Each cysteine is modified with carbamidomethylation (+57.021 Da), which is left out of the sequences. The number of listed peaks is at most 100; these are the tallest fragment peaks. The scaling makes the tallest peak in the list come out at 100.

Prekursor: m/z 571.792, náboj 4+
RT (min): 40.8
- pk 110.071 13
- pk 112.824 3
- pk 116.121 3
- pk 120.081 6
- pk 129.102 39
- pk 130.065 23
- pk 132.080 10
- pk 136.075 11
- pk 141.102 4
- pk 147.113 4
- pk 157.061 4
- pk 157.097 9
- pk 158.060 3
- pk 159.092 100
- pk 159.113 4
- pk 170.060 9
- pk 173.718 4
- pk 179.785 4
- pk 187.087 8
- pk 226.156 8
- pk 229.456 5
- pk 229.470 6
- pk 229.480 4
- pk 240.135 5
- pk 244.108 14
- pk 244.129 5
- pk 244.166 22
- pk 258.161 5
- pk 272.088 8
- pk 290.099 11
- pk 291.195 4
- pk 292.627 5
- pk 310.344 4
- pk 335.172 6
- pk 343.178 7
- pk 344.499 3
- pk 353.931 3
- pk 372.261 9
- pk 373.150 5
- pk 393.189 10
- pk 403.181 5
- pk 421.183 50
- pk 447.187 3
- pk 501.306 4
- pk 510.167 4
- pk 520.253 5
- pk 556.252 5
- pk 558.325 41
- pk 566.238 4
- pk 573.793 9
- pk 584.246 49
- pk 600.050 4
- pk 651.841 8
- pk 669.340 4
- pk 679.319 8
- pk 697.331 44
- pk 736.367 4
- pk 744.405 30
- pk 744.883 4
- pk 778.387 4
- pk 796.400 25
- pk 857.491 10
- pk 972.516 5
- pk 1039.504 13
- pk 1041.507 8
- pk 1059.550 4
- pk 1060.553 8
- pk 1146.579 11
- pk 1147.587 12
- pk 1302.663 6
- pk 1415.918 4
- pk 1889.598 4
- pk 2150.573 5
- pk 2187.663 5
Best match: [Delta:H(2)C(2)]-EGAHYLVWGVSSDLWGEKPK
Certainty: 0.90
Modifications: an acetaldehyde adduct on the N-terminus; Calculated mass: 2283.1324 Da; Matched intensity: 79%; Backbone bonds with an ion: 16 of 19; Species: Bos taurus; Residues the ladder does not order: E1-H4
Peak identities:
110.07	immonium H
129.10	y1-H2O
136.08	immonium Y
147.11	y1
157.10	GV internal
159.09	immonium W
226.16	y2-H2O
244.11	WG internal
244.13	GVS internal
244.17	y2
272.09	SSD-H2O internal
290.10	SSD internal
292.63	b5^2
343.18	VWG internal
372.26	y3
373.15	WGE internal
393.19	a4
403.18	SSDL internal
421.18	b4
501.31	y4
520.25	b9^2
556.25	a5
558.33	y5
566.24	b5-H2O
573.79	y10^2
584.25	b5
651.84	y12^2
669.34	a6
679.32	b6-H2O
697.33	b6
736.37	y13-NH3^2
744.41	y6
744.88	y13^2
778.39	b7-H2O
796.40	b7
857.49	y7
972.52	y8
1039.50	b9
1059.55	y9
1146.58	y10
1147.59	y10 M+1
1302.66	y12

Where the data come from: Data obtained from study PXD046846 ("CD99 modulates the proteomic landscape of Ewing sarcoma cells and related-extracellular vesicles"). Derived from Homo sapiens. Experimental condition: strain: TC-71; material: extracellular vesicles from cell culture medium; health: Ewing sarcoma; medium: IMDM with 10% vesicle-depleted fetal bovine serum; time: 24 h conditioning; extract: RIPA lysate, tryptic digest. The protease here was trypsin. MS/MS acquired on Q Exactive.